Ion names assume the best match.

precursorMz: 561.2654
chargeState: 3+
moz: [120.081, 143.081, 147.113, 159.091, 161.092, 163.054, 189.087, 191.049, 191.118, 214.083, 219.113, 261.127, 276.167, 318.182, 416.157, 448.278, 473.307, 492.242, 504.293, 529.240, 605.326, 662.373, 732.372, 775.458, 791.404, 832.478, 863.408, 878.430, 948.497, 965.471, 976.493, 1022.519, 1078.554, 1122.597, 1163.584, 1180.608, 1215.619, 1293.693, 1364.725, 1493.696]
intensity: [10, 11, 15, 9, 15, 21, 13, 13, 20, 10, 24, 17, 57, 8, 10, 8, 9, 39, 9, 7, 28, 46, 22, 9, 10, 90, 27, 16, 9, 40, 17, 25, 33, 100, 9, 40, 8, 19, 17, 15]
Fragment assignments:
159.091: immonium W
161.092: a2+
189.087: b2+
276.167: y2+
416.157: int YN[+0.9840]H
492.242: y4+
529.240: int YN[+0.9840]HL
605.326: y5+
791.404: y6+
878.430: y7+
965.471: y8+
1078.554: y9+
1215.619: y10+
1493.696: y12+
Proposed peptide: STYN[+0.9840]HLSSWLTDTR
ID confidence: 95%
Other contenders: nothing close
Molecular formula: C73H108N20O26
Calculated monoisotopic mass: 1680.7744 Da
Bonds covered: 9 of 13
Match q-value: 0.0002
Precursor neutral mass: 1680.774 Da

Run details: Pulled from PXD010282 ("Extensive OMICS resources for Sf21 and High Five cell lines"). The study's record names Spodoptera frugiperda and Trichoplusia ni. The sample was digested using trypsin. Note that fragments of known charge are reported as if singly charged.